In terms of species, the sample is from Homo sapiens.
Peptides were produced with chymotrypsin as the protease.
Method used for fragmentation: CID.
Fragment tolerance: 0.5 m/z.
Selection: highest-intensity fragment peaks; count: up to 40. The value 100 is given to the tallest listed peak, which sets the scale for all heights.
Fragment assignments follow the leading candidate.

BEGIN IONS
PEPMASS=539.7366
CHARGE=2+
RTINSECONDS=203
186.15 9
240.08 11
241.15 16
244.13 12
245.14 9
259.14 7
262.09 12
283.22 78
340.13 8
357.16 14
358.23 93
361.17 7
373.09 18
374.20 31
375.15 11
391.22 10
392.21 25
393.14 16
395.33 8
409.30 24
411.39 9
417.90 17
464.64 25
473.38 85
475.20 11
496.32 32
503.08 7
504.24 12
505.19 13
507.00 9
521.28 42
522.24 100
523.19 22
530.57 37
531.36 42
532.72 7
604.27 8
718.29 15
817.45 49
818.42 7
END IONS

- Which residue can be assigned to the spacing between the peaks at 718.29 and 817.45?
  A gap of 99.16 fits valine (V), residue mass 99.07.

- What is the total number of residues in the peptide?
  10 residues long.

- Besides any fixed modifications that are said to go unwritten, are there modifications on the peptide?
  No, there is none to report.

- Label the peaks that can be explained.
  - 244.13: y2-H2O
- 262.09: y2
- 361.17: y3
- 409.30: b8++
- 473.38: b9++
- 475.20: y4 or b5
- 496.32: y9++
- 530.57: precursor-H2O++
- 718.29: b7
- 817.45: b8
- 818.42: b8 isotope

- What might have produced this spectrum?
  SGDKSENVQD (prob. 99%)

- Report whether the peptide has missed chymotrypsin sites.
  No missed cleavages.

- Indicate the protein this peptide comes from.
  Heat shock cognate 71 kDa protein (HSPA8, P11142), residues 381 to 390.

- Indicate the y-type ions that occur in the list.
  y2, y3 and y9.

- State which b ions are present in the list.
  b7, b8 and b9.